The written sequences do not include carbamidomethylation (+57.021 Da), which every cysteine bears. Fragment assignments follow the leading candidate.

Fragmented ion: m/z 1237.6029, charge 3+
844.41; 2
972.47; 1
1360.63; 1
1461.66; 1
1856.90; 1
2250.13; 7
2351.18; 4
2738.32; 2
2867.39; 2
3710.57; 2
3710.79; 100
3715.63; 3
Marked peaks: 3710.79: precursor, 2250.13: y(21), 2351.18: y(22), 844.41: y(8), 2867.39: b(27), 1856.90: b(18), 1461.66: b(14), 972.47: y(9), 1360.63: b(13)
Candidate: GSDKDTQELSDALTPGQLPLLEDSEVQPGDEALSR (prob. 60%) / something else (prob. 40%)
Neutral mass: 3709.787 Da

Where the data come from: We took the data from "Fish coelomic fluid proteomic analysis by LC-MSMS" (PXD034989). The peptides come from proteins digested with trypsin. MS used: timsTOF Pro.